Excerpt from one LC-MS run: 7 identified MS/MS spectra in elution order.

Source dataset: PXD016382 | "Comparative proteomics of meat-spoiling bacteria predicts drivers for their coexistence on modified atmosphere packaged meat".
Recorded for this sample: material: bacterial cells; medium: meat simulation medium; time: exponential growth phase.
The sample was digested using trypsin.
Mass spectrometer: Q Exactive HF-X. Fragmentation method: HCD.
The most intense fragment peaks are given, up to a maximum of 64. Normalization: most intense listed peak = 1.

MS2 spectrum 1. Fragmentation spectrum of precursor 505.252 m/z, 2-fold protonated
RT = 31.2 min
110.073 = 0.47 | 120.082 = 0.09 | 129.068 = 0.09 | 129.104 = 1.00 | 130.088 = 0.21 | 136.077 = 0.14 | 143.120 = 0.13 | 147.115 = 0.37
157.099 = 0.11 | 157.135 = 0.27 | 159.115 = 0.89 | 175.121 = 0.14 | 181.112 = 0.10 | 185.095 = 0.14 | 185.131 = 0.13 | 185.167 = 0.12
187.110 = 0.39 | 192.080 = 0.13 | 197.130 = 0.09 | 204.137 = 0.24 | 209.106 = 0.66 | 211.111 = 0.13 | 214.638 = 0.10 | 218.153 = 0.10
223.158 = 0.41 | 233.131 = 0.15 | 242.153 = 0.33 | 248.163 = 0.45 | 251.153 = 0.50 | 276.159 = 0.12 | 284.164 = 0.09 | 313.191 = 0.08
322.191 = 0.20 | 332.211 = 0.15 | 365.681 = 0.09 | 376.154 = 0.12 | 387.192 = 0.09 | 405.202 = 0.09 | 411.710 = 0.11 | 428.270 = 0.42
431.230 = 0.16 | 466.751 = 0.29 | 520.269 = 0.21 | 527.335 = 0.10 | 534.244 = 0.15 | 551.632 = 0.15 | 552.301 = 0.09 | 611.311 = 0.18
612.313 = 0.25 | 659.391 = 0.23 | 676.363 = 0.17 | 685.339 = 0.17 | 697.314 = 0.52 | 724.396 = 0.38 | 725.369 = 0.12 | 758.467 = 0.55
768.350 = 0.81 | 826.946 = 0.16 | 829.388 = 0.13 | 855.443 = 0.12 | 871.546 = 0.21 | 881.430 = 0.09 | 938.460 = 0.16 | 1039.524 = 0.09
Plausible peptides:
* AGLAYEEEK, probability 99%
Assigned peaks: b2 at 129.068, y1-H2O at 129.104, y1-NH3 at 130.088, imm Y at 136.077, y1 at 147.115, b3 at 242.153, y2 at 276.159, b4 at 313.191, y3-H2O at 387.192, y3 at 405.202, y4 at 534.244, y5 at 697.314, y6 at 768.350, y7 at 881.430, y8 at 938.460

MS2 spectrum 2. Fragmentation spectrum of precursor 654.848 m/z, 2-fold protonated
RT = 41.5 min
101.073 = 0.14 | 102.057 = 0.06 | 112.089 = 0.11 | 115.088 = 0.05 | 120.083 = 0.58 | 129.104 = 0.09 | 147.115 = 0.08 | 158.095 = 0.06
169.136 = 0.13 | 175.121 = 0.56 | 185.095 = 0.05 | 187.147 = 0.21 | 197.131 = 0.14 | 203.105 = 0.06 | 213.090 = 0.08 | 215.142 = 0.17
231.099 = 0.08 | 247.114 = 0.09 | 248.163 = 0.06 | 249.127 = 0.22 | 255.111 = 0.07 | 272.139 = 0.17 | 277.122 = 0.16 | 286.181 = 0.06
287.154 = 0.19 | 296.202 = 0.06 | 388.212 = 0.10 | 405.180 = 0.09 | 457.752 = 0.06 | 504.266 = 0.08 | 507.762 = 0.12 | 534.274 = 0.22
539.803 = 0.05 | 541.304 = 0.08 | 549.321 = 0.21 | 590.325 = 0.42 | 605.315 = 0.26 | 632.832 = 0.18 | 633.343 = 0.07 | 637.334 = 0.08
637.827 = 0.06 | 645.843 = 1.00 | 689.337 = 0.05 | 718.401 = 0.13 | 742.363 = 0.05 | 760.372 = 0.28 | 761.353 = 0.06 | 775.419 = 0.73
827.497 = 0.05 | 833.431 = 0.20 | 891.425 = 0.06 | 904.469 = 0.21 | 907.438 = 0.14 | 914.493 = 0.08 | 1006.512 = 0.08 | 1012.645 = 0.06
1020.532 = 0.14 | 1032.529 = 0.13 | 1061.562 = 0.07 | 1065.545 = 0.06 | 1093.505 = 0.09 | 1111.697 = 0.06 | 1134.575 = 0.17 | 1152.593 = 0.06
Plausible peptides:
* ETFRPEFINR, probability 99%
Assigned peaks: a1 at 102.057, imm R-NH3 at 112.089, imm F at 120.083, y1-NH3 at 158.095, y1 at 175.121, a2 at 203.105, b2-H2O at 213.090, b2 at 231.099, internal TF at 249.127, y2-NH3 at 272.139, internal EF at 277.122, y6++ at 388.212, y7-NH3++ at 457.752, b4 at 534.274, y8++ at 539.803, y4 at 549.321, y9++ at 590.325, p-H2O++ at 645.843, b6-H2O at 742.363, b6 at 760.372, y6 at 775.419, b7 at 907.438, y7-NH3 at 914.493, b8 at 1020.532, y8-NH3 at 1061.562, b9 at 1134.575

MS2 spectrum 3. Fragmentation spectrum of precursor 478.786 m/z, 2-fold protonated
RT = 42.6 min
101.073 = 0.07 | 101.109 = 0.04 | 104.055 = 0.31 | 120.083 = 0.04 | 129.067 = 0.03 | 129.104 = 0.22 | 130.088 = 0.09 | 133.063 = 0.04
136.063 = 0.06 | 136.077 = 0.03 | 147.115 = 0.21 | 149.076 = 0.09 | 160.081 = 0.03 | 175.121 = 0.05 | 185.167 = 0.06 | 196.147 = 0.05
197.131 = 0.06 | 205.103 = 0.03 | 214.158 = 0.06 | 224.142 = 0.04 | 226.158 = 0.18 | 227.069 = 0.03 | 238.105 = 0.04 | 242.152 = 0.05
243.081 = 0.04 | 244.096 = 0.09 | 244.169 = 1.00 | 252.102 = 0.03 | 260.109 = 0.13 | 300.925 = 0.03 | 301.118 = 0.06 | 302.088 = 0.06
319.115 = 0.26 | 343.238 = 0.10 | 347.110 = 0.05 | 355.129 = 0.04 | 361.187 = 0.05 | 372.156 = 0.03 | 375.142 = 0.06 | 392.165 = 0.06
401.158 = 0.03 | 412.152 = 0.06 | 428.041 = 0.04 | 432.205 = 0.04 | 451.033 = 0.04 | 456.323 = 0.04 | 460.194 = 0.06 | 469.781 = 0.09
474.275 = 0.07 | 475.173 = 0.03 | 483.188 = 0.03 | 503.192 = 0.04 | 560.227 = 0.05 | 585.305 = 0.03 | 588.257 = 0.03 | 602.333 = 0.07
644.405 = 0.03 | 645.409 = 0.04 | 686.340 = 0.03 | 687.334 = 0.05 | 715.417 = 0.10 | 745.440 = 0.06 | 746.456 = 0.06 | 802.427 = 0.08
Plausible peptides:
* QLIQLADR, probability 90%
Assigned peaks: a1 at 101.073, y1 at 175.121, a2 at 214.158, b2-H2O at 224.142, b2 at 242.152, y3 at 361.187, p-H2O++ at 469.781, y4 at 474.275, y5-NH3 at 585.305, y5 at 602.333, y6 at 715.417

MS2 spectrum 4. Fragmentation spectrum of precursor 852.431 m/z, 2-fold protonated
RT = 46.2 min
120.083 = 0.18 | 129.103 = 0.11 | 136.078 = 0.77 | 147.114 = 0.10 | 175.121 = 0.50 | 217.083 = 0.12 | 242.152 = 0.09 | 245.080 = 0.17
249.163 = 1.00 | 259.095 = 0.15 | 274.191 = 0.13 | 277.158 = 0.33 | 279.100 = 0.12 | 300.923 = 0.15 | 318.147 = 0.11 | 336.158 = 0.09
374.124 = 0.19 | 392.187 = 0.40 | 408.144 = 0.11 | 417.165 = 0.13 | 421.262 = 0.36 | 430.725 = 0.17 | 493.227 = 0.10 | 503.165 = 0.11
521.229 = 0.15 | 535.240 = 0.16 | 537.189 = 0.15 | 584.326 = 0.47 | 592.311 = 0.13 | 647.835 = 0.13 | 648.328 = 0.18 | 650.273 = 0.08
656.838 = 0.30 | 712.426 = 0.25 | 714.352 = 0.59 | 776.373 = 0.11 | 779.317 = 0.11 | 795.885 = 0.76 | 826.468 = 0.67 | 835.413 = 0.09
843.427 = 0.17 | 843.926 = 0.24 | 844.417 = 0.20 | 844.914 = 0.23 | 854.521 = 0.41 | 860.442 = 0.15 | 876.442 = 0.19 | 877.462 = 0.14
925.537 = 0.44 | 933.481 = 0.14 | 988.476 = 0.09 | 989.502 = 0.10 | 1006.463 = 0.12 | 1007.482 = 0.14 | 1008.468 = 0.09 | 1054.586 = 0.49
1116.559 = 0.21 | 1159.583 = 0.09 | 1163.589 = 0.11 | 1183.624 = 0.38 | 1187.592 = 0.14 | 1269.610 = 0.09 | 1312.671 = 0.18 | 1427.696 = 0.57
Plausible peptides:
* IYDEEEVNKYFVR, probability 99%
Assigned peaks: imm F at 120.083, imm Y at 136.078, y1 at 175.121, internal DE-CO at 217.083, internal DE at 245.080, a2 at 249.163, internal EE at 259.095, y2 at 274.191, b2 at 277.158, internal YD at 279.100, internal DEE at 374.124, b3 at 392.187, internal YDE at 408.144, y3 at 421.262, internal DEEE at 503.165, b4 at 521.229, internal YDEE at 537.189, y4 at 584.326, y9++ at 592.311, y10-H2O++ at 647.835, y10-NH3++ at 648.328, b5 at 650.273, y10++ at 656.838, y5 at 712.426, y11++ at 714.352, b6 at 779.317, y12++ at 795.885, y6 at 826.468, p-H2O++ at 843.427, p-H2O++ isotope at 843.926, y7 at 925.537, y8 at 1054.586, y9 at 1183.624, y10 at 1312.671, y11 at 1427.696

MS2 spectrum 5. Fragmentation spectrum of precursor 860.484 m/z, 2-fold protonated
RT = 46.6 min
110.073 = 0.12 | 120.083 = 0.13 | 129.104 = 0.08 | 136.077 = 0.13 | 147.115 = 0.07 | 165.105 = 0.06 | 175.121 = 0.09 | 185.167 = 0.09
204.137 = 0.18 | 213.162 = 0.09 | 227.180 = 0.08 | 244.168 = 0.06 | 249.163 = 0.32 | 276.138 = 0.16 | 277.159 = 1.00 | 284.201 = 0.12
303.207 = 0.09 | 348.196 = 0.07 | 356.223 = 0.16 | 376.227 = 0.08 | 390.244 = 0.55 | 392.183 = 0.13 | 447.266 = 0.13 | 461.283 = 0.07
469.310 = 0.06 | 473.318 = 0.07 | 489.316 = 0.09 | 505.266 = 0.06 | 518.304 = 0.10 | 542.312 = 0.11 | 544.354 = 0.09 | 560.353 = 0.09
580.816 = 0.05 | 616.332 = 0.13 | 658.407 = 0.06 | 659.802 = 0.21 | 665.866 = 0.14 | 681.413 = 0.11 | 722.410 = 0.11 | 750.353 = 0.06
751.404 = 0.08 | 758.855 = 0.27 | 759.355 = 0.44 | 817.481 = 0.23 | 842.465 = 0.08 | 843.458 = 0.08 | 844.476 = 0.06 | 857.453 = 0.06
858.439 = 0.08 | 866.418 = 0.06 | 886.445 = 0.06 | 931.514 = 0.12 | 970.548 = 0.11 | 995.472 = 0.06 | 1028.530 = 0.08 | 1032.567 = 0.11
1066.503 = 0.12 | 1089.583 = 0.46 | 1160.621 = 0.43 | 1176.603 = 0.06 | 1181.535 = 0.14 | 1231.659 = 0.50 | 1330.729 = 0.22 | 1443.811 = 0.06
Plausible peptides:
* LYIVAAGTSYHAGLVGK, probability 99%
Assigned peaks: imm H at 110.073, y1-H2O at 129.104, imm Y at 136.077, y1 at 147.115, internal IV-CO at 185.167, y2 at 204.137, internal IV at 213.162, a2 at 249.163, b2 at 277.159, internal IVA at 284.201, y3 at 303.207, internal YIV at 376.227, b3 at 390.244, internal YIVA at 447.266, y5 at 473.318, b4 at 489.316, y6 at 544.354, b5 at 560.353, y12++ at 580.816, y13++ at 616.332, y14++ at 665.866, y7 at 681.413, y15++ at 722.410, y8 at 844.476, y9 at 931.514, y10 at 1032.567, y11 at 1089.583, y12 at 1160.621, y13 at 1231.659, y14 at 1330.729, y15 at 1443.811
Probably mixed in: SDPTHDAEDATAFWR [z=2] - y1 at 175.121, y6 at 751.404, y8 at 995.472, y9 at 1066.503, y10 at 1181.535

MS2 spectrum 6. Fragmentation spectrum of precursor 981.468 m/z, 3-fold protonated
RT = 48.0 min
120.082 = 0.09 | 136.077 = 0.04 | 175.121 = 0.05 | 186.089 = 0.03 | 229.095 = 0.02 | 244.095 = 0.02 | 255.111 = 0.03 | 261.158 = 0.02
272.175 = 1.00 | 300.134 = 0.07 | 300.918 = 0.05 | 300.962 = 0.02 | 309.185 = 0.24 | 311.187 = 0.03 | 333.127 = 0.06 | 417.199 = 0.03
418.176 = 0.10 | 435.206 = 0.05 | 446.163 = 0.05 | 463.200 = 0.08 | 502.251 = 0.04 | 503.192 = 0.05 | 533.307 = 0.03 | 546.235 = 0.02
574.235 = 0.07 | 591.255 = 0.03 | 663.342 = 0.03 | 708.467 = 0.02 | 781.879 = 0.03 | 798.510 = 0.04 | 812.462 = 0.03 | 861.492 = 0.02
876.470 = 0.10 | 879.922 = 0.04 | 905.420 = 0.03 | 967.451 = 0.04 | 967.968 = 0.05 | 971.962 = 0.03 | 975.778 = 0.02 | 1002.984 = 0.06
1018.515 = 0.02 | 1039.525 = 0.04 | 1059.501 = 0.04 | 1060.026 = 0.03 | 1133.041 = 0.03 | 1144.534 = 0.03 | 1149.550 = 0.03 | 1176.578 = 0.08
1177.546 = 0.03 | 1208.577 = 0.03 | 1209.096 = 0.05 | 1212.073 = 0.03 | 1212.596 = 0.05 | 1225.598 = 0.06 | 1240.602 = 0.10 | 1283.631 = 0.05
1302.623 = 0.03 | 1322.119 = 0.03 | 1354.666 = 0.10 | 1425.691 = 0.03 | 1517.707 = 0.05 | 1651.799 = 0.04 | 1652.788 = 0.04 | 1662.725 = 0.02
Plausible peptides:
* AGGNYGASM[+15.9949]LAGDQAHAAGYSDVVYLDPR, probability 99%
Assigned peaks: imm Y at 136.077, y1 at 175.121, b3 at 186.089, internal GGN at 229.095, internal DQ at 244.095, y2 at 272.175, b4 at 300.134, b5-NH3 at 446.163, b5 at 463.200, b6-NH3 at 503.192, b7-NH3 at 574.235, b7 at 591.255, y5 at 663.342, y14++ at 781.879, y7 at 861.492, y18++ at 967.451, p-NH3+++ at 975.778, y19++ at 1002.984, y20++ at 1059.501, y21++ at 1133.041, y22++ at 1176.578, y10-H2O at 1208.577, y23++ at 1212.073, y24++ at 1240.602, y11 at 1283.631, y25++ at 1322.119, y12 at 1354.666, y13 at 1425.691

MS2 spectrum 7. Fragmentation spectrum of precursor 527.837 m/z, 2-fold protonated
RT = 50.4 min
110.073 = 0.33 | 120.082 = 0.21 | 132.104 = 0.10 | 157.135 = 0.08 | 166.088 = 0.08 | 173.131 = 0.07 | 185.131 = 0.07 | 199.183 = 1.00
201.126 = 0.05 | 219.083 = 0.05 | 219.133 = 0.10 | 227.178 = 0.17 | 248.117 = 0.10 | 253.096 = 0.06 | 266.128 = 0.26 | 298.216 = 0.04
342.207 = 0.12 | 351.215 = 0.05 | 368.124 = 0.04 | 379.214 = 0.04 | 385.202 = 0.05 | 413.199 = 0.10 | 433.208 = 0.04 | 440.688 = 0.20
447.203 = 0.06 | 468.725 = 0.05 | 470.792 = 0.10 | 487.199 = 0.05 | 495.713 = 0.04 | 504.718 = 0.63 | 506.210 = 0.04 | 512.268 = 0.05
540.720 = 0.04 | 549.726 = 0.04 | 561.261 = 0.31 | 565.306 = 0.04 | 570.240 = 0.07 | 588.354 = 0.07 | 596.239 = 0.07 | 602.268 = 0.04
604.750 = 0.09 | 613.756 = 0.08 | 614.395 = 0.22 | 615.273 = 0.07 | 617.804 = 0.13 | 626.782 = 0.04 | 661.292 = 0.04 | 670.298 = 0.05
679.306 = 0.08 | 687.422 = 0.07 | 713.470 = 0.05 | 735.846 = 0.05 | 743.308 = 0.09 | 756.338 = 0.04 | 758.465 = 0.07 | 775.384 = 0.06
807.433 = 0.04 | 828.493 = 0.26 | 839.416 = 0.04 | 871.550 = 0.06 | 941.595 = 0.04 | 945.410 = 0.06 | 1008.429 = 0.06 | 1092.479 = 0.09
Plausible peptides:
* IIDVPASLVK, probability 85%
Assigned peaks: a2 at 199.183, b2 at 227.178, b3 at 342.207, y6 at 614.395, y8 at 828.493